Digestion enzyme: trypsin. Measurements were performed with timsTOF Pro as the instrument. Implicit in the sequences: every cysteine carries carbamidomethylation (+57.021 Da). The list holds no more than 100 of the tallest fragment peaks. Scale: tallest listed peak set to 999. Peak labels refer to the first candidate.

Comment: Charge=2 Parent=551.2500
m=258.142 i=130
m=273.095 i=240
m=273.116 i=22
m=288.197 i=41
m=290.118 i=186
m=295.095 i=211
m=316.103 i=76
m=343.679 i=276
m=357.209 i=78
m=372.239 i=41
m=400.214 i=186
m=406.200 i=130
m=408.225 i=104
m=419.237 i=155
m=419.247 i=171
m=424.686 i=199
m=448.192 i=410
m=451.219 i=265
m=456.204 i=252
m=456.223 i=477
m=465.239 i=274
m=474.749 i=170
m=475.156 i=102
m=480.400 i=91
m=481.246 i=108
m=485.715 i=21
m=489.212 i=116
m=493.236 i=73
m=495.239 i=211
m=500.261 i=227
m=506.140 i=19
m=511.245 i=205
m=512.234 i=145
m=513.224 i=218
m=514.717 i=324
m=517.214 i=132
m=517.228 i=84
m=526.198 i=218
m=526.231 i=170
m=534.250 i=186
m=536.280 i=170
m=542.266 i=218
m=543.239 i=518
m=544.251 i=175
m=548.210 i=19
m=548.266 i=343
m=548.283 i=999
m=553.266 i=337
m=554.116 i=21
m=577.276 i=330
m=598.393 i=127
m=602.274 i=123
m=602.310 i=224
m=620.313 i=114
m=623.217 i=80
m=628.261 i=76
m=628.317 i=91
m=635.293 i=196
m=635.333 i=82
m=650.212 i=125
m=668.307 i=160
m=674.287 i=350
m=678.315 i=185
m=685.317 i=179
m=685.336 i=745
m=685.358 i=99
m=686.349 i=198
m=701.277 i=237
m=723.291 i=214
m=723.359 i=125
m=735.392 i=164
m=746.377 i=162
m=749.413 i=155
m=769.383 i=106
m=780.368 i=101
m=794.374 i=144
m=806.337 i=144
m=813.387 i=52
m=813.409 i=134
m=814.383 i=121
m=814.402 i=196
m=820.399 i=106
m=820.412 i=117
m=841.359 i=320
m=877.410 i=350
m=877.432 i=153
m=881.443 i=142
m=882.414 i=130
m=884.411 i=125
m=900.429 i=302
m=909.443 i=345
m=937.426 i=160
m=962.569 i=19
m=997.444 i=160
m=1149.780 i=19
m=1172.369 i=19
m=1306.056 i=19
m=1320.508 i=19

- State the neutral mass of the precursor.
  1100.485 Da. Working: subtract the proton mass 1.00728 from the m/z, then multiply by 2.

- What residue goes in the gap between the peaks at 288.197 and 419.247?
  The match is methionine (M): gap 131.050, residue mass 131.040.

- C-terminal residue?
  Arginine (R)

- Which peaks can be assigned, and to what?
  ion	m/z
y2+	288.197
y3+	419.247
y8-NH3++	485.715
y4+	548.283
y5-NH3+	668.307
y5+	685.336
y6+	813.409
y7-H2O+	882.414
y7+	900.429

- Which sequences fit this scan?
  NSSQHEMIR
How sure: 95%